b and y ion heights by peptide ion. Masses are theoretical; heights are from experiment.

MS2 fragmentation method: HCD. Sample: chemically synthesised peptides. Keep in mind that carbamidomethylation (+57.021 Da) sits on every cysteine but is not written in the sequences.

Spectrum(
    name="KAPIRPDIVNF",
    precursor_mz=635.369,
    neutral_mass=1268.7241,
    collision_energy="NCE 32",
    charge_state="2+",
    msms={166.086: (20, "y1"), 200.139: (15, "b2"), 280.129: (25, "y2"), 379.198: (2, "y3"), 389.732: (10, "b7++"), 446.274: (4, "b8++"), 495.808: (8, "b9++"), 535.803: (2, "y9++"), 552.830: (8, "b10++"), 566.377: (6, "b5"), 704.361: (2, "y6"), 778.457: (21, "b7"), 860.462: (4, "y7"), 891.541: (22, "b8"), 973.547: (4, "y8"), 990.609: (28, "b9"), 1070.599: (100, "y9"), 1104.652: (7, "b10"), 1141.636: (31, "y10")}
)

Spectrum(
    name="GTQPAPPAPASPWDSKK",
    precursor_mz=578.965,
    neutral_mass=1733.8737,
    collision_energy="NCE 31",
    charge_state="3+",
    msms={147.113: (4, "y1"), 159.076: (1, "b2"), 275.208: (1, "y2"), 287.135: (3, "b3"), 362.240: (4, "y3"), 380.703: (8, "y6++"), 384.188: (1, "b4"), 424.219: (4, "y7++"), 455.225: (5, "b5"), 477.267: (2, "y4"), 508.264: (16, "y9++"), 543.783: (1, "y10++"), 552.278: (3, "b6"), 592.309: (5, "y11++"), 640.835: (100, "y12++"), 649.330: (1, "b7"), 663.346: (3, "y5"), 676.354: (3, "y13++"), 720.367: (5, "b8"), 724.880: (6, "y14++"), 760.399: (13, "y6"), 847.431: (7, "y7"), 888.457: (1, "b10"), 918.468: (3, "y8"), 1015.521: (13, "y9"), 1086.558: (2, "y10"), 1183.611: (6, "y11"), 1280.663: (6, "y12"), 1351.700: (1, "y13")}
)

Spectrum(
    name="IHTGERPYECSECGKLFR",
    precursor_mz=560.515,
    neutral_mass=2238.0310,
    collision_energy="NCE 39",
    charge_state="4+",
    msms={175.119: (63, "y1"), 251.150: (100, "b2"), 310.698: (6, "y5++"), 322.187: (34, "y2"), 352.198: (5, "b3"), 390.713: (33, "y6++"), 435.271: (95, "y3"), 455.234: (4, "y7++"), 498.750: (6, "y8++"), 563.366: (18, "y4"), 567.933: (5, "y13+++"), 578.766: (5, "y9++"), 620.388: (78, "y5"), 629.954: (14, "y15+++"), 643.287: (6, "y10++"), 663.637: (24, "y16+++"), 773.345: (4, "y12++"), 780.419: (81, "y6"), 909.461: (23, "y7"), 944.427: (13, "y15++"), 994.951: (11, "y16++"), 996.493: (22, "y8"), 1156.524: (10, "y9"), 1285.566: (8, "y10")}
)

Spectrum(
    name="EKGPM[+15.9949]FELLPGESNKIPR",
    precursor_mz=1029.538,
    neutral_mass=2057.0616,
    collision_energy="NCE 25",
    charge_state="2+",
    msms={175.119: (1, "y1"), 272.172: (6, "y2"), 385.256: (2, "y3"), 513.351: (1, "y4"), 559.254: (1, "b5"), 627.394: (1, "y5"), 706.323: (1, "b6"), 714.426: (3, "y6"), 835.365: (1, "b7"), 872.459: (5, "y15++"), 893.956: (1, "b16++"), 900.969: (17, "y16++"), 948.450: (2, "b8"), 965.017: (4, "y17++"), 997.543: (100, "y9"), 1061.534: (8, "b9"), 1110.627: (5, "y10"), 1223.711: (3, "y11"), 1344.650: (1, "b12"), 1352.753: (2, "y12"), 1499.822: (1, "y13"), 1646.857: (1, "y14"), 1673.820: (1, "b15"), 1786.904: (1, "b16")}
)

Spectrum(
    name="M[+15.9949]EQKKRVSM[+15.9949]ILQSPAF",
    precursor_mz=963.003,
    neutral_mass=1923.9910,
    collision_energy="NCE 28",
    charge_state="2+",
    msms={237.123: (5, "y2"), 334.176: (97, "y3"), 405.144: (10, "b3"), 421.208: (49, "y4"), 575.789: (6, "b9++"), 632.331: (10, "b10++"), 662.351: (8, "y6"), 688.873: (27, "b11++"), 752.902: (60, "b12++"), 796.418: (100, "b13++"), 824.964: (9, "y14++"), 844.945: (12, "b14++"), 880.463: (45, "b15++"), 1263.655: (15, "b10"), 1376.739: (20, "b11"), 1504.797: (17, "b12"), 1591.829: (8, "b13")}
)

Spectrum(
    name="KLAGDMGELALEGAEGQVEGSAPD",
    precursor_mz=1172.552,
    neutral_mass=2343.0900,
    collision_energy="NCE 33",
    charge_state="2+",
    msms={231.098: (100, "y2"), 302.135: (11, "y3"), 313.223: (2, "b3"), 485.272: (4, "b5"), 575.231: (1, "y6"), 614.816: (3, "b12++"), 616.312: (3, "b6"), 643.326: (6, "b13++"), 673.334: (3, "b7"), 674.299: (4, "y7"), 678.845: (3, "b14++"), 743.366: (3, "b15++"), 802.376: (8, "b8"), 835.906: (3, "b17++"), 885.441: (4, "b18++"), 915.460: (12, "b9"), 986.498: (18, "b10"), 1099.582: (13, "b11"), 1228.624: (10, "b12"), 1285.646: (3, "b13"), 1356.683: (5, "b14"), 1485.725: (2, "b15")}
)

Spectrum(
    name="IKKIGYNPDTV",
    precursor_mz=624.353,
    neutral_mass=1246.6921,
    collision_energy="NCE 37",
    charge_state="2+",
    msms={118.086: (23, "y1"), 219.134: (100, "y2"), 242.186: (47, "b2"), 352.229: (1, "b6++"), 370.281: (31, "b3"), 409.250: (6, "b7++"), 431.214: (69, "y4"), 457.777: (4, "b8++"), 483.365: (35, "b4"), 515.290: (20, "b9++"), 540.387: (7, "b5"), 545.257: (10, "y5"), 565.814: (3, "b10++"), 567.811: (2, "y10++"), 703.450: (17, "b6"), 817.493: (42, "b7"), 878.425: (2, "y8"), 1006.520: (18, "y9"), 1029.573: (12, "b9"), 1130.620: (2, "b10"), 1134.615: (7, "y10")}
)

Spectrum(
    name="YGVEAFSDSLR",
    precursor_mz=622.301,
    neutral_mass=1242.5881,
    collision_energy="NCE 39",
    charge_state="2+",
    msms={175.119: (39, "y1"), 221.092: (100, "b2"), 288.203: (7, "y2"), 289.151: (1, "y5++"), 320.160: (16, "b3"), 362.685: (1, "y6++"), 375.235: (83, "y3"), 449.203: (4, "b4"), 490.262: (14, "y4"), 520.240: (1, "b5"), 577.294: (49, "y5"), 724.362: (65, "y6"), 795.400: (87, "y7"), 924.442: (75, "y8"), 1023.511: (10, "y9"), 1080.532: (27, "y10")}
)

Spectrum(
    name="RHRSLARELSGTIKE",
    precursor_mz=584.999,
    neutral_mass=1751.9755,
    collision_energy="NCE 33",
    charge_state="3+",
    msms={148.060: (47, "y1"), 276.155: (57, "y2"), 439.265: (11, "b7++"), 503.786: (9, "b8++"), 547.309: (7, "y5"), 652.364: (17, "y12++"), 682.879: (16, "b12++"), 730.415: (12, "y13++"), 739.421: (100, "b13++"), 803.468: (21, "b14++"), 876.467: (26, "y8")}
)

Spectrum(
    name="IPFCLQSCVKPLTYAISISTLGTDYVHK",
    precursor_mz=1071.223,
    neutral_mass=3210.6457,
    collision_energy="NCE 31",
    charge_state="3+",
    msms={147.113: (5, "y1"), 211.144: (24, "b2"), 284.172: (38, "y2"), 358.213: (9, "b3"), 383.240: (11, "y3"), 518.243: (23, "b4"), 546.303: (45, "y4"), 631.327: (12, "b5"), 661.330: (11, "y5"), 665.836: (4, "b11++"), 722.378: (5, "b12++"), 759.386: (21, "b6"), 762.378: (14, "y6"), 772.902: (3, "b13++"), 819.400: (72, "y7"), 834.436: (7, "y15++"), 846.418: (10, "b7"), 854.433: (5, "b14++"), 884.959: (3, "y16++"), 889.952: (30, "b15++"), 932.484: (40, "y8"), 946.494: (25, "b16++"), 990.010: (28, "b17++"), 990.028: (28, "y18++"), 1006.448: (9, "b8"), 1033.531: (47, "y9"), 1046.552: (5, "b18++"), 1054.075: (7, "y19++"), 1105.517: (41, "b9"), 1120.563: (100, "y10"), 1183.625: (4, "y21++"), 1227.141: (6, "y22++"), 1233.647: (50, "y11"), 1291.170: (8, "y23++"), 1320.679: (88, "y12"), 1347.712: (11, "y24++"), 1433.763: (32, "y13"), 1443.749: (3, "b12"), 1501.262: (5, "y26++"), 1504.801: (21, "y14"), 1667.864: (8, "y15"), 1768.912: (5, "y16"), 1979.013: (7, "b17"), 1979.048: (7, "y18")}
)

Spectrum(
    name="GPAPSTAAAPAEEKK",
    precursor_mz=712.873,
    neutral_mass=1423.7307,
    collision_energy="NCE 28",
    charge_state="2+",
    msms={147.113: (2, "y1"), 155.081: (12, "b2"), 226.119: (12, "b3"), 275.208: (4, "y2"), 323.171: (3, "b4"), 404.250: (2, "y3"), 410.203: (3, "b5"), 422.232: (1, "y8++"), 508.275: (2, "y10++"), 511.251: (2, "b6"), 533.293: (1, "y4"), 551.791: (2, "y11++"), 582.288: (7, "b7"), 600.317: (100, "y12++"), 604.330: (1, "y5"), 635.836: (7, "y13++"), 653.325: (3, "b8"), 684.362: (2, "y14++"), 701.383: (19, "y6"), 724.362: (5, "b9"), 772.420: (10, "y7"), 843.457: (13, "y8"), 892.452: (1, "b11"), 914.494: (9, "y9"), 1015.542: (6, "y10"), 1021.495: (1, "b12"), 1102.574: (6, "y11"), 1150.537: (1, "b13"), 1199.627: (13, "y12"), 1270.664: (5, "y13"), 1278.632: (1, "b14")}
)

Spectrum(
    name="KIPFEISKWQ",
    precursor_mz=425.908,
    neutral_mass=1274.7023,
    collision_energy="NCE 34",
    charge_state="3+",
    msms={147.076: (21, "y1"), 242.186: (18, "b2"), 274.645: (2, "y4++"), 331.187: (2, "y5++"), 333.156: (91, "y2"), 339.239: (27, "b3"), 461.251: (28, "y3"), 486.307: (31, "b4"), 548.283: (100, "y4"), 615.350: (23, "b5"), 661.367: (25, "y5"), 728.434: (1, "b6"), 790.409: (2, "y6")}
)